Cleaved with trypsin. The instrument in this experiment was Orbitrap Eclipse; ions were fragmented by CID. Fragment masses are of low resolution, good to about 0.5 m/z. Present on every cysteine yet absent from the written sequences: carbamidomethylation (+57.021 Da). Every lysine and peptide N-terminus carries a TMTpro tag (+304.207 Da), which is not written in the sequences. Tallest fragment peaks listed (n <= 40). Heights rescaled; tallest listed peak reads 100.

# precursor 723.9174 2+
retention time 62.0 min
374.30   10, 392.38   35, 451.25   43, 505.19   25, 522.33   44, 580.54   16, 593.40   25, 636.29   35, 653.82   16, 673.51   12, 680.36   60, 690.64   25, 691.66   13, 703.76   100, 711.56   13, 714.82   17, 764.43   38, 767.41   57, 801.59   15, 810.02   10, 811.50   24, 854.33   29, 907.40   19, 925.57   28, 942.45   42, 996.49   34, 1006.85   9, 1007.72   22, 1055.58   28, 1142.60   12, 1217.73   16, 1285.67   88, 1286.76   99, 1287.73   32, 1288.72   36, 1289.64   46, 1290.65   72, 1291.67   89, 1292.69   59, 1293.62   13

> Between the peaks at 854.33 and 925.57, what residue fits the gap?
The distance between the peaks is 71.24, which fits the residue mass of alanine (A), 71.04.

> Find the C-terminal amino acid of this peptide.
Lysine (K).

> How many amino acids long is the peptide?
8 residues.

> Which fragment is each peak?
y(1) = 451.25, y(2) = 522.33, y(3) = 593.40, y(4) = 680.36, y(5) = 811.50, y(6) = 942.45, y(7) = 1055.58, b(1) = 392.38, b(2) = 505.19, b(3) = 636.29, b(4) = 767.41, b(5) = 854.33, b(6) = 925.57, b(7) = 996.49, b(6)-H2O = 907.40, prec-H2O++ = 714.82

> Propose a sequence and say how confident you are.
SIMMSAAK
ID confidence: 99%
Next best: nothing close

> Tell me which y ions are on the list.
y1, y2, y3, y4, y5, y6 and y7.

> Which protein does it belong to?
Ornithine transcarbamylase, mitochondrial (Otc, P11725), residues 203 to 210.